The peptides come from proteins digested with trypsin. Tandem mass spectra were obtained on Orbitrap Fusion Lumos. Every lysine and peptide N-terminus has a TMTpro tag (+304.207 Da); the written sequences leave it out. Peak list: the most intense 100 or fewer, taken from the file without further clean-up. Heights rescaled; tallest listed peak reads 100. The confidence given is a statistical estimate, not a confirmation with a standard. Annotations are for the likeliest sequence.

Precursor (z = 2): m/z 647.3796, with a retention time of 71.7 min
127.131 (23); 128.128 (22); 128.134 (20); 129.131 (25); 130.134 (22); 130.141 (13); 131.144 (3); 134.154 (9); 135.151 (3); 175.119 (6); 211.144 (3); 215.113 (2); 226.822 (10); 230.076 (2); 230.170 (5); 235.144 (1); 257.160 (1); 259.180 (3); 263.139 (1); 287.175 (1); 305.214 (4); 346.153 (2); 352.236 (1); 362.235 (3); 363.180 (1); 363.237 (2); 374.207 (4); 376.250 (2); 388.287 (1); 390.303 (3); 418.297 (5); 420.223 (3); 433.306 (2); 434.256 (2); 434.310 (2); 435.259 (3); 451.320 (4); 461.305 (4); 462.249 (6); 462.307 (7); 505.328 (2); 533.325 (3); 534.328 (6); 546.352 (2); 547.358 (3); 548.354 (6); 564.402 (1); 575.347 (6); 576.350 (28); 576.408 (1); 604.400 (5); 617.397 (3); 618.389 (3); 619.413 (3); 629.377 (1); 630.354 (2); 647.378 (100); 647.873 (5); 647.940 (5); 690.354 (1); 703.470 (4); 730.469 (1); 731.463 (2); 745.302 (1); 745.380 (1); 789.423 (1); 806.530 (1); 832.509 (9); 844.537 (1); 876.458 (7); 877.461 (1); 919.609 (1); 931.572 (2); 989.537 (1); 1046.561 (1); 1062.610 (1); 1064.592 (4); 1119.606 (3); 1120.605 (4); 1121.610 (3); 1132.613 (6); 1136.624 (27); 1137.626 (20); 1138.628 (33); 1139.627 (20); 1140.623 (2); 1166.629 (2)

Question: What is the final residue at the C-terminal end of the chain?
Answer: Arginine, i.e. R.

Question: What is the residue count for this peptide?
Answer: 9 residues.

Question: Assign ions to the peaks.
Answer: y1 at 175.119, y3 at 363.180, y4 at 462.249, y6 at 690.354, y7 at 789.423, y8 at 876.458, b1 at 418.297, b2 at 505.328, b3 at 604.400, b4 at 703.470, b5 at 832.509, b6 at 931.572, b7 at 1062.610, y2-17 at 215.113, y3-17 at 346.153, a1 at 390.303, a3 at 576.408, prec^2 at 647.378, cleaved tag at 305.214, reporter at 127.131, reporter at 128.128, reporter at 128.134, reporter at 129.131, reporter at 130.134, reporter at 130.141, reporter at 131.144, reporter at 134.154, reporter at 135.151, y8 isotope at 877.461

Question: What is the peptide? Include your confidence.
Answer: ISVVEVMGR
Posterior probability: 99%

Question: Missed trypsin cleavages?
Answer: Zero.

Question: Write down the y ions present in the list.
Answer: y1, y3, y4, y6, y7 and y8.

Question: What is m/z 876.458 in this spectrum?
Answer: The ion y8 accounts for m/z 876.458: the last 8 residues (SVVEVMGR), charge 1+.

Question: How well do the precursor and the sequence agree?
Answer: A theoretical m/z of 647.3796 puts the error at 0.0 ppm.